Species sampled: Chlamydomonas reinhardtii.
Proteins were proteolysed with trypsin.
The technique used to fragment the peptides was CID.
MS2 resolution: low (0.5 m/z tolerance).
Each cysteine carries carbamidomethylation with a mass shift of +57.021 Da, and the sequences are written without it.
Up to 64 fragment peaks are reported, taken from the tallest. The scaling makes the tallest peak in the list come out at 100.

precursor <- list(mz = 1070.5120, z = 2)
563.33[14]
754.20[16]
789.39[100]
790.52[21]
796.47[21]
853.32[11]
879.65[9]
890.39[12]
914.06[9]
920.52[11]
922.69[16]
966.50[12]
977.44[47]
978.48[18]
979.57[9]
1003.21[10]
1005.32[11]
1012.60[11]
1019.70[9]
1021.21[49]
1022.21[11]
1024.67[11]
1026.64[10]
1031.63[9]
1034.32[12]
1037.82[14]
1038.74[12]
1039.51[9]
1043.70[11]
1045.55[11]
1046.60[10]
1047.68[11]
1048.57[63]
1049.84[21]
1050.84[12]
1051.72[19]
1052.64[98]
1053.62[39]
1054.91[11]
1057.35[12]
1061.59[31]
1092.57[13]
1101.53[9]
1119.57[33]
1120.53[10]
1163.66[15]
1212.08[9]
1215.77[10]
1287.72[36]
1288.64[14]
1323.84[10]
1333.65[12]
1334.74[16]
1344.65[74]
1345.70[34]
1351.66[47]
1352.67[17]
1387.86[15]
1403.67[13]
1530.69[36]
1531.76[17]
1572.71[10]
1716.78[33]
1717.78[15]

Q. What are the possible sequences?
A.
#1 VPVQGEGEGPAAAGMPEGMLSR: 99%

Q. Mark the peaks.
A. 789.39 = y(7), 1344.65 = y(14), 1048.57 = y(10), 1021.21 = y(21)++, 1351.66 = b(15), 977.44 = y(9), 1287.72 = y(13), 1530.69 = y(16), 1345.70 = y(14) isotope, 1716.78 = y(18), 1119.57 = y(11), 1061.59 = parent-H2O++, 790.52 = y(7) isotope, 796.47 = b(8), 978.48 = y(9) isotope, 1352.67 = b(15) isotope, 1531.76 = y(16) isotope, 1717.78 = y(18) isotope, 1163.66 = b(13), 563.33 = y(5), 1288.64 = y(13) isotope, 1092.57 = b(12), 1333.65 = b(15)-H2O, 920.52 = y(8), 853.32 = b(9), 1120.53 = y(11) isotope, 1101.53 = y(11)-H2O

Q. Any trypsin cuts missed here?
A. None present.

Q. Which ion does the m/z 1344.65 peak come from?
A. That peak, m/z 1344.65, is y(14): the last 14 residues (GPAAAGMPEGMLSR), charge 1+.